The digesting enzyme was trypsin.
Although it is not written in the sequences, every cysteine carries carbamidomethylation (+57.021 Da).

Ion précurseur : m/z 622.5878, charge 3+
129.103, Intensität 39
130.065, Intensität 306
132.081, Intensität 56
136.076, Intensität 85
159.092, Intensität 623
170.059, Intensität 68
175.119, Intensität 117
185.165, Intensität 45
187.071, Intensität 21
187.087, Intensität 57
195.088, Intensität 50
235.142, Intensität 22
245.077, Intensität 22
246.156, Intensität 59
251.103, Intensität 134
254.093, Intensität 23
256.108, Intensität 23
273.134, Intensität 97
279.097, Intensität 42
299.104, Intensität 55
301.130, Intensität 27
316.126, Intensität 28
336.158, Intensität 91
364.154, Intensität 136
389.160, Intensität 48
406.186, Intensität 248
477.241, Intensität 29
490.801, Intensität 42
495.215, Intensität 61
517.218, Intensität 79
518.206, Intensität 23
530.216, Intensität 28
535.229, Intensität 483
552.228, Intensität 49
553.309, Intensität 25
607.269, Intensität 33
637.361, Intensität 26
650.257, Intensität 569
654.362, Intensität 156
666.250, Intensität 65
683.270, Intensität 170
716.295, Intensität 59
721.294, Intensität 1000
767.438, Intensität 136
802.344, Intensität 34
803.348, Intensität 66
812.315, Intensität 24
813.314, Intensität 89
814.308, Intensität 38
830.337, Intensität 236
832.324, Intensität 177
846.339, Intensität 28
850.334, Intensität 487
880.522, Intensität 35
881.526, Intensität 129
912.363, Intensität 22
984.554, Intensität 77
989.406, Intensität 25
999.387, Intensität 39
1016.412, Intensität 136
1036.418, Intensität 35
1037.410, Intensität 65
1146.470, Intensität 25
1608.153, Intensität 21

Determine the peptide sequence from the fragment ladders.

The precursor has m/z 622.5878 and charge 3+, which gives a neutral mass of 1864.742 Da.

y ladder as read from the C-terminus, with water plus a proton (19.018) as the base:
y1 175.119: +156.101 = R
y2 246.156: +71.037 = A
y3 406.186: +160.030 = C(+57.02)
y4 535.229: +129.043 = E
y5 650.257: +115.028 = D
y6 721.294: +71.037 = A
y7 850.334: +129.040 = E
y8 1036.418: +186.084 = W
MH+ - last y ion: 829.33 = an unassigned stretch

b-ion ladder, read starting at the N-terminus, from a single proton (1.007):
b2 301.130: +300.123 = possibly H + Y, or N + W (order not shown)
b4 495.215: +194.085 = possibly G + H (order not shown)
b5 552.228: +57.013 = G
b6 683.270: +131.042 = M
b7 830.337: +147.067 = F
b8 1016.412: +186.075 = W

Reading, N- to C-terminus: [300.123][194.085]GMFWEADECAR (unresolved stretches are given as masses).

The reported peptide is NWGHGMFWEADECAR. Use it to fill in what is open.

300.123 Da is NW, whose residues add up to 300.122.
194.085 Da is GH, whose residues add up to 194.080.
Calculated mass 1864.741 Da; observed 1864.742 Da.

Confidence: 99%
Matched peaks:
- y_1 +R, 175.119
- y_2 +A, 246.156
- y_3 +C, 406.186
- y_4 +E, 535.229
- y_5 +D, 650.257
- y_6 +A, 721.294
- y_7 +E, 850.334
- y_8 +W, 1036.418
- b_2 +NW, 301.130
- b_4 +GH, 495.215
- b_5 +G, 552.228
- b_6 +M, 683.270
- b_7 +F, 830.337
- b_8 +W, 1016.412
- y_3-NH3, 389.160
- y_4-H2O, 517.218
- y_4-NH3, 518.206
- y_7-H2O, 832.324
- b_6-NH3, 666.250
- b_7-NH3, 813.314
- b_8-NH3, 999.387
- a_2, 273.134
- a_7, 802.344
- int. AD, 187.071
- int. GH, 195.088
- int. DE, 245.077
- imm W, 159.092